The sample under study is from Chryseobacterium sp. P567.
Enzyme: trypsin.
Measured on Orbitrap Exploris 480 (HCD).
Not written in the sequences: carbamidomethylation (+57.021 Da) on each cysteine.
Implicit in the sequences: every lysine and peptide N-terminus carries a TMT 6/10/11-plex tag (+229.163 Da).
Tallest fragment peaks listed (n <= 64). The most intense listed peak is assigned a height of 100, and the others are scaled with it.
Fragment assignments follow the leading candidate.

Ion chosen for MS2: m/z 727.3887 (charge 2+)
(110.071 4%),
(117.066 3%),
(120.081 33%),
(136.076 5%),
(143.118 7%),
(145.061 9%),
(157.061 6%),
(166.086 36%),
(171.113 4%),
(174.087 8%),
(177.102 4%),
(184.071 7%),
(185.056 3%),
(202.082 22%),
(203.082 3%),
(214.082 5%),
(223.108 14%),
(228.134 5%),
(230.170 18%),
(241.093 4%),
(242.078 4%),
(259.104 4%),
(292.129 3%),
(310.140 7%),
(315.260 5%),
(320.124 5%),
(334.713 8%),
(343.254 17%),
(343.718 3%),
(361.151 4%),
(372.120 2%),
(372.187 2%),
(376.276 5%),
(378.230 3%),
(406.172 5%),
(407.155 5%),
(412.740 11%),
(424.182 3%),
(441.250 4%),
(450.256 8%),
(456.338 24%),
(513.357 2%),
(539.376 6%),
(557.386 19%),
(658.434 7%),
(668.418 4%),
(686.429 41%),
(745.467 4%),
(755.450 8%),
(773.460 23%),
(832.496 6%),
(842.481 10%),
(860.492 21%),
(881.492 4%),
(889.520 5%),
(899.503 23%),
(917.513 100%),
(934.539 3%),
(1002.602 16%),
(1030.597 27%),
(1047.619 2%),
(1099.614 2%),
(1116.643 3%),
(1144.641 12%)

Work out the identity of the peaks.
b7 917.513
b4 686.429
y1 166.086
imm F 120.081
b8 1030.597
b2 456.338
b7-H2O 899.503
b5 773.460
internal NS 202.082
b6 860.492
b3 557.386
cleaved tag 230.170
b1 343.254
a8 1002.602
y2 223.108
b9 1144.641
b6-H2O 842.481
internal SG 145.061
internal NS-CO 174.087
b5-H2O 755.450
internal GL-CO 143.118
a4 658.434
internal NS-H2O 184.071
y3 310.140
a6 832.496
b3-H2O 539.376
y4-NH3 407.155
y4-H2O 406.172
a1 315.260
internal LN 228.134
a7 889.520
internal NSG 259.104
a5 745.467
b4-H2O 668.418
internal NSG-H2O 241.093
internal GL 171.113
a9 1116.643
internal SG-CO 117.066
y4 424.182
y3-H2O 292.129
internal SGLN 372.187

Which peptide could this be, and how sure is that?
#1 LLTESSGLNSGF, probability 99%